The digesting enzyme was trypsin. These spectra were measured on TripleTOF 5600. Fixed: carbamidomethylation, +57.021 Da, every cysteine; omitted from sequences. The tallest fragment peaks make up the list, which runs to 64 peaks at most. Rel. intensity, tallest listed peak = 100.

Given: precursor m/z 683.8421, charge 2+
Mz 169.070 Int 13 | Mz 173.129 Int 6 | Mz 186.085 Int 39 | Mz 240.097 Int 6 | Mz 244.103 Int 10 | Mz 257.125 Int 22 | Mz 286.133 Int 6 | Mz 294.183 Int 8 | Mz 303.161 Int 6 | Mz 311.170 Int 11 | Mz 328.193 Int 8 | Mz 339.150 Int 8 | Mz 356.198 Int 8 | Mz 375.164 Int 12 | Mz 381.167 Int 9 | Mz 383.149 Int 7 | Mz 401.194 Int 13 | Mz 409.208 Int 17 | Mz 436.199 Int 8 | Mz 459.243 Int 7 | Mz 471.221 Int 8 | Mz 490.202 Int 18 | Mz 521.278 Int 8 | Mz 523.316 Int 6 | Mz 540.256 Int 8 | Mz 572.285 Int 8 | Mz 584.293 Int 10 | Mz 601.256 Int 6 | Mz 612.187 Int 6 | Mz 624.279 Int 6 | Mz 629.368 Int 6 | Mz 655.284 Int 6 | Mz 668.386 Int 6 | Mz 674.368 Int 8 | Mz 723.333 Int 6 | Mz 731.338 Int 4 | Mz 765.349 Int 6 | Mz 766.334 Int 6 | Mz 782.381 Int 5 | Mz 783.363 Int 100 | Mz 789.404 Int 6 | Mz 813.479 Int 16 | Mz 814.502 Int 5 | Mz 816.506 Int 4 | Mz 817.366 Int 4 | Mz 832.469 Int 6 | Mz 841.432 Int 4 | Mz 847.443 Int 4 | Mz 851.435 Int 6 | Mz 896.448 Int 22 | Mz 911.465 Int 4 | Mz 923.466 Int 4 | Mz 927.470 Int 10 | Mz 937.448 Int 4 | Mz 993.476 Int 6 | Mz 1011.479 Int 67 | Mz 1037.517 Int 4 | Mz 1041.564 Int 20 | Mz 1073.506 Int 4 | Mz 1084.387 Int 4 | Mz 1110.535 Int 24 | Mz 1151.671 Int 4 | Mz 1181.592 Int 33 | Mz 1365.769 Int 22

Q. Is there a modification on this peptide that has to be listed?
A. No, none.

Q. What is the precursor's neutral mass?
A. 1365.670 Da, from (m/z − 1.00728) × 2.

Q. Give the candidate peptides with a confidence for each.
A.
  GQAVDIPNYDFK | 0.99

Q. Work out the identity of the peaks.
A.
y2 +FK: 294.183
y3 +D: 409.208
y6 +PNY: 783.363
y7 +I: 896.448
y8 +D: 1011.479
y9 +V: 1110.535
y10 +A: 1181.592
b2 +GQ: 186.085
b3 +A: 257.125
b4 +V: 356.198
b5 +D: 471.221
b6 +I: 584.293
b10: 1073.506
y6-H2O: 765.349
y6-NH3: 766.334
y8-H2O: 993.476
b3-NH3: 240.097
int. PNY: 375.164

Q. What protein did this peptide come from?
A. Uridine kinase-like protein 3 (UKL3, Q8VYB2), residues 119 to 130; it is shared, with other genes numbering 4.

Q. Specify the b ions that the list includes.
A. b2, b3, b4, b5, b6 and b10.

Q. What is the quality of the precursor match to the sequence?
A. Referenced to the computed m/z of 683.8355, the error is +9.6 ppm.

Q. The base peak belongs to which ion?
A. The peak at m/z 783.363 is the ion y6, which here means the last 6 residues (PNYDFK), charge 1+.